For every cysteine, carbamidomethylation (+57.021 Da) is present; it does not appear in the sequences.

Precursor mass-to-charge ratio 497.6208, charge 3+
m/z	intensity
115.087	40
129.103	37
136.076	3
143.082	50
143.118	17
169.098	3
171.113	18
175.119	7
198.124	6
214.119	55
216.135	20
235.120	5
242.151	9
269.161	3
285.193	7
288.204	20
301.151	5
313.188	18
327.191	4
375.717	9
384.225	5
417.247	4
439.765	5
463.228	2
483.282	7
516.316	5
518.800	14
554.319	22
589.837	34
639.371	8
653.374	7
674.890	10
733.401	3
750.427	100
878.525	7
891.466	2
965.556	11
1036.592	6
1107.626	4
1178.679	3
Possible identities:
* (carb)-VAVAAASKPHVEIR [0.90]
Chemical formula: C65H111N21O19; Error: +2.7 ppm; Intensity explained: 92%; Observed mass: 1489.841 Da; Order taken from the database: none
Assigned peaks:
115.087	40	a1
129.103	37	?
136.076	3	?
143.082	50	b1
143.118	17	internal AV-CO
169.098	3	?
171.113	18	internal AV
175.119	7	y1
198.124	6	internal SK-H2O
214.119	55	b2
216.135	20	internal SK
235.120	5	internal PH
242.151	9	internal AVA
269.161	3	?
285.193	7	a3
288.204	20	y2
301.151	5	internal AAAS
313.188	18	b3
327.191	4	y5^2
375.717	9	y6^2
384.225	5	b4
417.247	4	y3
439.765	5	y7^2
463.228	2	internal PHVE
483.282	7	y8^2
516.316	5	y4
518.800	14	y9^2
554.319	22	y10^2
589.837	34	y11^2
639.371	8	y12^2
653.374	7	y5
674.890	10	y13^2
733.401	3	y6-NH3
750.427	100	y6
878.525	7	y7
891.466	2	?
965.556	11	y8
1036.592	6	y9
1107.626	4	y10
1178.679	3	?

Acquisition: Organism: Homo sapiens. Sample details: material: brain tumor tissue; clinical group: meningioma. Proteins were digested with trypsin. Acquired on Q Exactive with HCD.